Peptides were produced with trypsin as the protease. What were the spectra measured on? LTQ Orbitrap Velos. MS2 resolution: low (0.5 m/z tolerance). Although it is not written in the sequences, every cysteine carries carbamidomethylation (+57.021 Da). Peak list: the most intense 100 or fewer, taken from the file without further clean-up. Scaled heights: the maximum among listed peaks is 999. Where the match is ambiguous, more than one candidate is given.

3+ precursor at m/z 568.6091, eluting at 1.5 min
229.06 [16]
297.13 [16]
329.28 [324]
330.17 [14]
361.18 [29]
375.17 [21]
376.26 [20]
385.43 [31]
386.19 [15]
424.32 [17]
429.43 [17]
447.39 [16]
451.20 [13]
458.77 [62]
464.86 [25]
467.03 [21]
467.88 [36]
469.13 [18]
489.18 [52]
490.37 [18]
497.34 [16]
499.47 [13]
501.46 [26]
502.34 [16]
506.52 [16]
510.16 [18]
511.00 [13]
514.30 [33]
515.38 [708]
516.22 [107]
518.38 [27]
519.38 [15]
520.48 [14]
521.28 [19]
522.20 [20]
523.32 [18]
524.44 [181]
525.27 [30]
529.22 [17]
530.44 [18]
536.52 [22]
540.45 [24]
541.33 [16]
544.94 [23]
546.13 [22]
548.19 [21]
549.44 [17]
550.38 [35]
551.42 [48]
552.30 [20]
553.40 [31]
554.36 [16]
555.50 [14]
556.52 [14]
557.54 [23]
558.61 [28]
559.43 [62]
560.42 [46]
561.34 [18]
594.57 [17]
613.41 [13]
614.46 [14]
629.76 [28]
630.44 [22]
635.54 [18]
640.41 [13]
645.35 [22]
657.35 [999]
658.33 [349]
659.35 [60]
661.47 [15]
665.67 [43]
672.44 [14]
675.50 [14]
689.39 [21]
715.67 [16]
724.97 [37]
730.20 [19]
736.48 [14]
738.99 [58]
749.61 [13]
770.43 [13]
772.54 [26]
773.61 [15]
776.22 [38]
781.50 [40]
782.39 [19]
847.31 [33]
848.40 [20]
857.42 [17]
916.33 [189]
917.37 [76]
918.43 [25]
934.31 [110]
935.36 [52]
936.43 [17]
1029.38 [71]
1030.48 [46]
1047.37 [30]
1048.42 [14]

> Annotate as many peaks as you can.
361.18 -> y2, 489.18 -> y3, 657.35 -> y5, 329.28 -> y5^2+, 464.86 -> y8^2+, 724.97 -> y12^2+, 781.50 -> y13^2+, 514.30 -> b5, 645.35 -> b6, 776.22 -> b7, 847.31 -> b8, 934.31 -> b9, 1047.37 -> b10, 524.44 -> b10^2+, 916.33 -> b9-18, 1029.38 -> b10-18, 515.38 -> b10-18^2+, 490.37 -> y3 iso1, 658.33 -> y5 iso1, 848.40 -> b8 iso1, 917.37 -> b9-18 iso1, 935.36 -> b9 iso1, 1030.48 -> b10-18 iso1, 1048.42 -> b10 iso1

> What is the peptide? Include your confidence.
AAIEEMMASLPAQWR
Certainty: 99%